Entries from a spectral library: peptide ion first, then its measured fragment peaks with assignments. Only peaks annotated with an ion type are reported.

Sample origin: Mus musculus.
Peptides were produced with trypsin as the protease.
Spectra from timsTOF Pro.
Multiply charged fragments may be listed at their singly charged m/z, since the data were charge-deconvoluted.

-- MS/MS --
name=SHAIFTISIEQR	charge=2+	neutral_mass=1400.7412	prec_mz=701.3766
# m/z;Intensity;assignment
225.097;11;b2
278.122;2;b3-18
296.134;19;b3
303.176;4;y2
381.223;8;a4
409.218;14;b4
414.203;2;y3-18
528.294;5;a5
545.301;4;y4
556.288;12;b5
632.337;14;y5
639.323;7;b6-18
657.336;3;b6
745.419;11;y6
752.409;2;b7-18
846.467;32;y7
993.535;46;y8
1106.617;19;y9
1177.656;23;y10
1296.693;3;y11-18
1401.745;100;prec
Chance of being right: 99%

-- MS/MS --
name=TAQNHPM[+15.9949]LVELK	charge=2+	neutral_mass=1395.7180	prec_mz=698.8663
# m/z;Intensity;assignment
260.196;2;y2
524.257;4;a5
552.252;5;b5
648.339;1;y11^2
781.482;5;y7-64
845.477;8;y7
982.546;1;y8
1008.492;2;b9
1073.537;2;b10-64
1096.578;3;y9
1137.534;4;b10
1207.610;4;y10-17
1250.615;1;b11
1396.721;100;prec
Chance of being right: 99%

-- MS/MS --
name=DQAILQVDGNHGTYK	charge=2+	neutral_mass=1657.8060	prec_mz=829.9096
# m/z;Intensity;assignment
244.093;5;b2
298.100;2;b3-17
315.130;16;b3
400.218;4;a4
411.189;2;b4-17
428.213;6;b4
669.356;5;b6
768.427;3;b7
776.364;5;y7
891.399;4;y8
990.458;2;y9
1118.519;9;y10
1214.589;3;y11-17
1231.603;12;y11
1398.711;1;y13-17
1658.811;100;prec
Chance of being right: 99%

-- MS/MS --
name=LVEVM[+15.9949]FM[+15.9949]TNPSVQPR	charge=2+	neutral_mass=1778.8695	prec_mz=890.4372
# m/z;Intensity;assignment
272.169;3;y2
342.201;10;b3
400.228;16;y3
413.276;2;a4
441.269;6;b4
524.307;2;b5-64
588.308;8;b5
683.381;36;y6
707.372;1;a6
735.373;6;b6
797.424;10;y7
898.471;14;y8
1045.501;6;y9
1069.501;2;a9
1097.496;4;b9
1192.575;9;y10
1339.618;2;y11
1438.678;9;y12
1550.687;2;y13-17
1666.791;4;y14
1779.870;100;prec
Chance of being right: 99%